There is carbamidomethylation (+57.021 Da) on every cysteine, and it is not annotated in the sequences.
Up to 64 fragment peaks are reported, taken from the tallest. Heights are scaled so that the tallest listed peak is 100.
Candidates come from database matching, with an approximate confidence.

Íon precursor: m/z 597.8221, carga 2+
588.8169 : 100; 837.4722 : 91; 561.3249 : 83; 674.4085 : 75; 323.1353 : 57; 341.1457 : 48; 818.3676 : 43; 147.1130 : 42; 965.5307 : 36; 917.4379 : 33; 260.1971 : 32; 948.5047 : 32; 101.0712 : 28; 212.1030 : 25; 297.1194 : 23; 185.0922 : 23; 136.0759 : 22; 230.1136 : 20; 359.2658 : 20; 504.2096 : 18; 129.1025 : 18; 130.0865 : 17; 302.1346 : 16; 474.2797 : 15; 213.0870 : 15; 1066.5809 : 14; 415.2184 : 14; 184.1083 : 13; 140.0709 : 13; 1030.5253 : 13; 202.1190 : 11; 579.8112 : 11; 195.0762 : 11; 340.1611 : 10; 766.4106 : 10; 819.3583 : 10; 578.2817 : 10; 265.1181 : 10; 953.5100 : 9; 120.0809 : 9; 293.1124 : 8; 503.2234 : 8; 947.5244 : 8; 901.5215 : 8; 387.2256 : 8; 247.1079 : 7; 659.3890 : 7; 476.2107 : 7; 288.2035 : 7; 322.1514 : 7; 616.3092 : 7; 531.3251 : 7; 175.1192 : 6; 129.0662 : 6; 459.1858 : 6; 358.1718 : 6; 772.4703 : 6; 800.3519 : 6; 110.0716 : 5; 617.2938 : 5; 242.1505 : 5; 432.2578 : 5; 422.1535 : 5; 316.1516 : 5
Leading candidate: QTQYLSDVIK
Posterior probability: 0.99
PTMs: none
Formula: C53H87N13O18
Calculated monoisotopic mass: 1193.6292 Da
Precursor mass error: +0.4 ppm
Intensity explained: 74%
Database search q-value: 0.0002
Protein: Methyl-accepting chemotaxis protein (VC_2439, Q9KPD3)
Protein positions: 109-118
Species: Vibrio cholerae
Stretches of unproven order: S6-D7
What each peak is:
  147.11 y1
  260.20 y2
  359.27 y3
  561.32 y5
  674.41 y6
  837.47 y7
  965.53 y8
  1066.58 y9
  230.11 b2
  358.17 b3
  129.10 y1-H2O
  130.09 y1-NH3
  947.52 y8-H2O
  948.50 y8-NH3
  212.10 b2-H2O
  213.09 b2-NH3
  340.16 b3-H2O
  341.15 b3-NH3
  503.22 b4-H2O
  504.21 b4-NH3
  616.31 b5-H2O
  617.29 b5-NH3
  818.37 b7-H2O
  819.36 b7-NH3
  917.44 b8-H2O
  1030.53 b9-H2O
  101.07 a1
  202.12 a2
  588.82 prec-H2O²⁺
  302.13 SDV internal
  316.15 LSD internal
  415.22 LSDV internal
  136.08 immonium Y
Likely also present: YEELQVTVGR (2+), giving y1 175.12, b2 293.11, b3 422.15, y4 432.26, y5 531.33, y7 772.47

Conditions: The origin of the sample is Vibrio cholerae O1 biovar El Tor str. N16961. Cells lysed by French Press, membranes pelleted by ultracentrifugation, SDS-PAGE gel cut into 10 bands, in-gel trypsin digestion, nanoLC-MS/MS on Orbitrap Fusion Lumos, data-dependent acquisition. Proteins were cut into peptides with trypsin. Spectra were acquired on Orbitrap Fusion Lumos.